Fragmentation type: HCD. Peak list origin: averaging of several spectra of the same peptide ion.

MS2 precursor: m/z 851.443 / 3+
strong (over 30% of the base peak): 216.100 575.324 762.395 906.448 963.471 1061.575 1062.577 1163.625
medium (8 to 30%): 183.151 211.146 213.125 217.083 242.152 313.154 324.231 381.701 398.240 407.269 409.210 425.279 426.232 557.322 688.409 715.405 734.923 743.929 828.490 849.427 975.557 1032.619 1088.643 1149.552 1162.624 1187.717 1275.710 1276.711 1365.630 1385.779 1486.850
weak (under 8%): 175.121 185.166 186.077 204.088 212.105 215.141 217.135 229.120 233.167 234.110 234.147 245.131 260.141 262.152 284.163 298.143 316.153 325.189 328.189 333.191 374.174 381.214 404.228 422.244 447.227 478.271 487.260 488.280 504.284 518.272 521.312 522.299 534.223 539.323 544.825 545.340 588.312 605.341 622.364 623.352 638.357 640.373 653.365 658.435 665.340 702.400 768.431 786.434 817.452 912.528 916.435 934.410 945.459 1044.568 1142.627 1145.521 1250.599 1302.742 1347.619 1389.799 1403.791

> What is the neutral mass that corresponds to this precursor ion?
Multiplying (m/z − 1.00728) by 3 gives a neutral mass of 2551.307 Da.

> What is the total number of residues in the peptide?
24 residues long.

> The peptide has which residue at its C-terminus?
Arginine (R).

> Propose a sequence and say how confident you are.
1) LDTTKGVLFLVDTWGGSPFNAASR: 0.99

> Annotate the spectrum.
| m/z | ion |
|---|---|
| 963.471 | y10+ |
| 762.395 | y7+ |
| 1061.575 | y20++ |
| 906.448 | y9+ |
| 1149.552 | y11+ |
| 1162.624 | y22++ |
| 975.557 | b9+ |
| 1088.643 | b10+ |
| 1365.630 | y13+ |
| 828.490 | b8+ |
| 217.083 | int DT |
| 849.427 | y8+ |
| 1187.717 | b11+ |
| 715.405 | b7+ |
| 381.701 | y7++ |
| 1385.779 | b13-H2O+ |
| 1250.599 | y12+ |
| 945.459 | y10-H2O+ |
| 1403.791 | b13+ |
| 1302.742 | b12+ |
| 518.272 | y5+ |
| 333.191 | y3+ |
| 262.152 | y2+ |
| 702.400 | b13++ |
| 175.121 | y1+ |
| 786.434 | b14-H2O++ |
| 665.340 | y6+ |
| 404.228 | y4+ |
| 229.120 | b2+ |
| 544.825 | b10++ |
| 1347.619 | y13-H2O+ |
| 316.153 | int VDT |
| 217.135 | int PF-CO |
| 245.131 | int PF |
| 488.280 | b9++ |
| 298.143 | int VDT-H2O |
| 328.189 | int LVD |